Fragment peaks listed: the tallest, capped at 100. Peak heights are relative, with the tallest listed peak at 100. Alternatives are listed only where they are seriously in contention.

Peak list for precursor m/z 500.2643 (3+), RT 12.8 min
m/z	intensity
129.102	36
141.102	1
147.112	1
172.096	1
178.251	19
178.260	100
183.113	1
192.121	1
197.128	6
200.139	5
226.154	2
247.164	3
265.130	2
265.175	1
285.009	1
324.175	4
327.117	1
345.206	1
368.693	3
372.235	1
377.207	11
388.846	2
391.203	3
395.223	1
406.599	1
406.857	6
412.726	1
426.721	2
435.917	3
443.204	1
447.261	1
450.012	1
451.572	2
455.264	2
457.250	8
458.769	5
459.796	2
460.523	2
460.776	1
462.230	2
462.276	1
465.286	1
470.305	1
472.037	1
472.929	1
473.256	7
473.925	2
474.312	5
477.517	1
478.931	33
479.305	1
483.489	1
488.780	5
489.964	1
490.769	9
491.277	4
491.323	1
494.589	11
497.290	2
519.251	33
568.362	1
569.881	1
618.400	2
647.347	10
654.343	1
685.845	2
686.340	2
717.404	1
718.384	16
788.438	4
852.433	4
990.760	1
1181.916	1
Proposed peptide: KSRM(+15.99)YVAKGSARE (secure)
PTMs: oxidation on M4
Calculated mass: 1497.7722 Da
Error: -0.8 ppm
Share of listed intensity explained: 32%
Bond coverage: 6 of 12
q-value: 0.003
From protein: Thrombospondin-2 (THBS2, P35442)
Position in protein: 187-199
Observed mass: 1497.771 Da
Peak labels: 478.93: p-CH4SO³⁺ | 519.25: y5 | 718.38: y7 | 494.59: p-NH3³⁺ | 647.35: y6 | 490.77: b8²⁺ | 788.44: b7-CH4SO | 852.43: b7 | 324.18: y6²⁺ | 391.20: b6²⁺ | 426.72: b7²⁺ | 462.23: y4 | 685.85: y12²⁺ | 717.40: b6-CH4SO | 372.24: b3

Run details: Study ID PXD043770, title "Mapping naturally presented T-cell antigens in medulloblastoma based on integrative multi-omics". Taxonomy: Homo sapiens. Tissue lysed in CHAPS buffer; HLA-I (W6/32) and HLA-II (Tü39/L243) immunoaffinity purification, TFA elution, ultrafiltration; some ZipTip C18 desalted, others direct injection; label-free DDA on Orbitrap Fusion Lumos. Experimental condition: material: brain tumor tissue; clinical group: medulloblastoma; extract: HLA class II immunoprecipitation (Tü39 and L243). Data were acquired on peptides that had not been treated with a protease. The instrument in this experiment was Orbitrap Fusion Lumos; ions were fragmented by HCD.